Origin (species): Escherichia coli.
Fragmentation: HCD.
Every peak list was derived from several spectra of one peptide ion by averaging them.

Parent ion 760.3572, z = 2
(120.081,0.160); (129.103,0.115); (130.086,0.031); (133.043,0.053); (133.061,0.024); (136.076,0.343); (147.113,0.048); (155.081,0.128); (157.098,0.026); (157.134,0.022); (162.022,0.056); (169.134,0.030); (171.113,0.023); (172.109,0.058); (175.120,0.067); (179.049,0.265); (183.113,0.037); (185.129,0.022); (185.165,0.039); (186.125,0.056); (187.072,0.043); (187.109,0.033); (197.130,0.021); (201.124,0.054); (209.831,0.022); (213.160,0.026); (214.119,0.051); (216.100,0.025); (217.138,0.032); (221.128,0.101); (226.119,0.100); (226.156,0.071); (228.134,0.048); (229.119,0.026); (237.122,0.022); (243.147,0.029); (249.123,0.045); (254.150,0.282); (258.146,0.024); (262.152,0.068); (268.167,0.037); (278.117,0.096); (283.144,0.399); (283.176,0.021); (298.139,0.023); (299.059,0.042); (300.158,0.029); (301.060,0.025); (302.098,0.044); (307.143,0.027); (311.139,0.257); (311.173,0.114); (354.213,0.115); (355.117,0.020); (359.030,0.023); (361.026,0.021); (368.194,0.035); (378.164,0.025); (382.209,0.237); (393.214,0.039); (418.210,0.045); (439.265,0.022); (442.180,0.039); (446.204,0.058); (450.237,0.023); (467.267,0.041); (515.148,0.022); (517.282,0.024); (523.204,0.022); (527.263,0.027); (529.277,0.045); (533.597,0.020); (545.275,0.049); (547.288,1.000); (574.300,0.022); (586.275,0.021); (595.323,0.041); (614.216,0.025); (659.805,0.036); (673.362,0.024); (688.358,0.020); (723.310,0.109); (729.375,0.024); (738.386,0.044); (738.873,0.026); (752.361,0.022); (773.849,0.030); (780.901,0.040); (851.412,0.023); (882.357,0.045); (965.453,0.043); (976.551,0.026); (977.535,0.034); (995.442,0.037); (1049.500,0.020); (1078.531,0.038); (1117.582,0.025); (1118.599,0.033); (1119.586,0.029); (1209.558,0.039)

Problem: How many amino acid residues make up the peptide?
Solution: The peptide is 12 residues long.

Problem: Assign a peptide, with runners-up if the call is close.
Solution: YFMLNKPQGYVC[Carbamidomethyl]
Estimated confidence: 0.99

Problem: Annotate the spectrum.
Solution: 120.081 Imm-F, 133.043 Imm-C(cam), 136.076 Imm-Y, 179.049 y1, 278.117 y2, 283.144 a2, 311.139 b2, 354.213 internal KPQ, 442.180 b3, 446.204 internal PQGY, 545.275 internal PQGYV, 723.310 y6, 851.412 y7, 965.453 y8, 1078.531 y9

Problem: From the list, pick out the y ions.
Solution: y1, y2, y6, y7, y8 and y9.

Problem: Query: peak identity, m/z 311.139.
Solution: That's b2 at m/z 311.139, in other words the first 2 residues (YF), charge 1+.

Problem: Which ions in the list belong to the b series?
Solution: b2 and b3.

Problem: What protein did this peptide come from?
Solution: Ribosomal small subunit pseudouridine synthase A (rsuA, P0AA43), residues 62 to 73.